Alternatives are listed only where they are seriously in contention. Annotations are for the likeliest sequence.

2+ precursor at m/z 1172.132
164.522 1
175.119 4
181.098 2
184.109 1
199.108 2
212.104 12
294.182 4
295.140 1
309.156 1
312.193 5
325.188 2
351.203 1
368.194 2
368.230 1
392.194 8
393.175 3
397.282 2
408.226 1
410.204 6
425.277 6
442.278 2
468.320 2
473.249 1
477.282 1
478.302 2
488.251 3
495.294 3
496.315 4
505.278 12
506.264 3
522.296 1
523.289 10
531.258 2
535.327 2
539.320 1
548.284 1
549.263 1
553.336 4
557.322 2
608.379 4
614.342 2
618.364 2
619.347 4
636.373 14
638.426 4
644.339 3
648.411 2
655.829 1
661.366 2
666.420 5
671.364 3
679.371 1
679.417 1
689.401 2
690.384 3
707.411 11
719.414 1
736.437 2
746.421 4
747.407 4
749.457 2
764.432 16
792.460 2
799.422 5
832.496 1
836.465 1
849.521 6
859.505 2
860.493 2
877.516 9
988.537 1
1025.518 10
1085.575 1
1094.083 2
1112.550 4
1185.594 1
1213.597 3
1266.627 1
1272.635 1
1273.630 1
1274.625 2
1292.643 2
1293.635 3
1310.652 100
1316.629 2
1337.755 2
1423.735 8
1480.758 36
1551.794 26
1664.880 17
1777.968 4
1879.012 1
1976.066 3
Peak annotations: y1 +R 175.12 | y4 +PWV 557.32 | y5 +G 614.34 | y6 +G 671.36 | y7 +Q 799.42 | y9 +PE 1025.52 | y10 +S 1112.55 | y11 +T 1213.60 | y12 +P 1310.65 | y12^2+ 655.83 | y13 +L 1423.74 | y14 +G 1480.76 | y15 +A 1551.79 | y16 +L 1664.88 | y17 +L 1777.97 | y18 +T 1879.01 | y19 +P 1976.07 | y19^2+ 988.54 | y21^2+ +PN 1094.08 | b3 +(carb)-LPN 368.19 | b7 792.46 | y12-H2O 1292.64 | y12-NH3 1293.64 | y21-NH3^2+ 1085.58 | b5-H2O 548.28 | b5-NH3 549.26 | b6-H2O 661.37 | int(PT-H2O) 181.10 | int(PN-CO) 184.11 | int(PT) 199.11 | int(PN) 212.10 | int(PTL-H2O) 294.18 | int(PNP) 309.16 | int(PTL) 312.19 | int(PNPT) 410.20 | int(PTLL) 425.28 | int(PTLLA) 496.32 | int(PNPTL) 523.29 | int(PTLLAG) 553.34 | int(PNPTLL) 636.37
Sequence: (carb)-LPNPTLLAGLPTSPEQGGPWVR
Match confidence: 85%
Close rivals: none close
Modified residues: carbamylation on the N-terminus; Elemental formula: C106H167N29O31; Explained intensity: 66%; Cleavages seen: 17 of 21; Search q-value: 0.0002; Source protein: Uncharacterized protein (NITINOP_2097, A0A0S4KUT4); Position in protein: 156-177; Species: Candidatus Nitrospira

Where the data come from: Organism of origin: Candidatus Nitrospira inopinata. Cleavage enzyme: trypsin. Mass spectrometer: Q Exactive HF. Fragmentation method: HCD.